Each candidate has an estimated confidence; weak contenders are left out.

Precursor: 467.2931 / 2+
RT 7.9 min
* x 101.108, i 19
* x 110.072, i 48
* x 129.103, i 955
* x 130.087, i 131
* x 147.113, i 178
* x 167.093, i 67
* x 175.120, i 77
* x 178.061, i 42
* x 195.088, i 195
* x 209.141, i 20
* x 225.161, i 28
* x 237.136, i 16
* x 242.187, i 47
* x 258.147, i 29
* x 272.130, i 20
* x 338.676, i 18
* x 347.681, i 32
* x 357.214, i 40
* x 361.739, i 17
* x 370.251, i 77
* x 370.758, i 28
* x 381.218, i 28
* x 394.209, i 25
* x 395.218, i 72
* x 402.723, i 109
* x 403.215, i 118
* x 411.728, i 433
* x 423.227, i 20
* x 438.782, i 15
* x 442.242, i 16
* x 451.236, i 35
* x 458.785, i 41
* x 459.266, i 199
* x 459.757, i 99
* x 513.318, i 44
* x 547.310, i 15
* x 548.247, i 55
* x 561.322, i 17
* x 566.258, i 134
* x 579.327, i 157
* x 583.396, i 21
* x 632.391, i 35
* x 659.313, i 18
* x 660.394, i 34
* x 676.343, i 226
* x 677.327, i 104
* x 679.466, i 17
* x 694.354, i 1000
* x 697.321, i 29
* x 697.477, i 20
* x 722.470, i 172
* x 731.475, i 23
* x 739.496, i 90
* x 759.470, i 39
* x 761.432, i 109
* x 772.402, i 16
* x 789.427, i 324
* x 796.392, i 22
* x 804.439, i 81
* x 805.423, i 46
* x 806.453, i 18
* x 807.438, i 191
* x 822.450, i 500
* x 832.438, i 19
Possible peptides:
1) GHPVRVLR (0.50)
2) other (0.50)
Annotation: 175.120 [y1] | 739.496 [y6] | 370.251 [y6 2+] | 438.782 [y7 2+] | 195.088 [b2] | 547.310 [b5] | 759.470 [b7] | 722.470 [y6-NH3] | 361.739 [y6-NH3 2+] | 167.093 [a2] | 731.475 [a7] | 110.072 [immonium H]

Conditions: This sample is of Desulfofundulus sp. TPOSR origin. Conditions of this sample: strain: TPOSR (DSM 110707); genome: GCF_011393055.1; material: cells; treatment: lactate (20 mM) as electron donor; time: mid-exponential phase. Digestion enzyme: trypsin. The peptide ions were fragmented by HCD; the mass spectrometer was Orbitrap Exploris 480.